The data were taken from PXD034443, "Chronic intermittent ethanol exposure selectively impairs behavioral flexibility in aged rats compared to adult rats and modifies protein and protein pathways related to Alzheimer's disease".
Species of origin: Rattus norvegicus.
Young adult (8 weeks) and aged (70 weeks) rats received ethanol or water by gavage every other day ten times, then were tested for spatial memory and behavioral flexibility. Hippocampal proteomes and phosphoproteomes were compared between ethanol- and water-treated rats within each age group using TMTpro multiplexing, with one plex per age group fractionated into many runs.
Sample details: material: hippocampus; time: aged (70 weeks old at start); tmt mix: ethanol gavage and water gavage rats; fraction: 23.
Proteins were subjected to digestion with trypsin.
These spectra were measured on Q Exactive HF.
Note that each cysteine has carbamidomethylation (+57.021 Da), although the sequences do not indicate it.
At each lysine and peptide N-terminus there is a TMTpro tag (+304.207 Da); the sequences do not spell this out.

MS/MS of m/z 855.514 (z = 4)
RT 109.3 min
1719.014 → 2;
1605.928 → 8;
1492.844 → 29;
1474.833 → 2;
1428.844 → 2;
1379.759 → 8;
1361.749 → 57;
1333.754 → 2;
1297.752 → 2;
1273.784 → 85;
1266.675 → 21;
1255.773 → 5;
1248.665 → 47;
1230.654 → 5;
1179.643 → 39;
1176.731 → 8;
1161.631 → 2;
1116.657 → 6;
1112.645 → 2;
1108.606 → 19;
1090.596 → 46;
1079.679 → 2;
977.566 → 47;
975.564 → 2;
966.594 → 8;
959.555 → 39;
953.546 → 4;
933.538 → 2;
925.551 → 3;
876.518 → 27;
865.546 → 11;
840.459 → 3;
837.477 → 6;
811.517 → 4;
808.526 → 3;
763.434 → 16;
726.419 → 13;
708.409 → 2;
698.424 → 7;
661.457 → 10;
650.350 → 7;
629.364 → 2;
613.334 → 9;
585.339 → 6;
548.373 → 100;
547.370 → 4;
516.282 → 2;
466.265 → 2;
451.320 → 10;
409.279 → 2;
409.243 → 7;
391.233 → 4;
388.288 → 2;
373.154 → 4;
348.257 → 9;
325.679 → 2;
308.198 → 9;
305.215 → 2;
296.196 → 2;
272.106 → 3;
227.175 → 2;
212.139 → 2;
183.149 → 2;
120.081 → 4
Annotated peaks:
- y1 +K, 451.32
- y2 +P, 548.37
- y3 +L, 661.46
- y4 +F, 808.53
- y5 +G, 865.55
- y6 +T, 966.59
- y7 +L, 1079.68
- y8 +P, 1176.73
- y9 +P, 1273.78
- b3 +TPM[+15.9949], 650.35
- b4 +I, 763.43
- b5 +L, 876.52
- b6 +T, 977.57
- b7 +M, 1108.61
- b8 +A, 1179.64
- b9 +S, 1266.68
- b10 +I, 1379.76
- b11 +I, 1492.84
- b12 +L, 1605.93
- b13 +L, 1719.01
- y9-H2O, 1255.77
- b6-H2O, 959.56
- b7-H2O, 1090.60
- b8-H2O, 1161.63
- b9-H2O, 1248.67
- b10-H2O, 1361.75
- b11-CH4SO, 1428.84
- b11-H2O, 1474.83
- int IL, 227.18
- int LPP, 308.20
- int PPLT, 409.24
- int PPLTG, 466.27
- int PLTGF, 516.28
- int PPLTGF, 613.33
- int PLTGFL, 629.36
- immonium F, 120.08
- intact tag, 305.22
Candidates:
1. TPM[+15.9949]ILTMASIILLSLGGLPPLTGFLPK, probability 99%
Elemental formula: C148[13C]14H274N30[15N]4O40S2; Theoretical neutral mass: 3418.0244 Da; Share of listed intensity explained: 87%; Cleavages seen: 20 of 26; Stretches of unproven order: T1-M3, S14-L18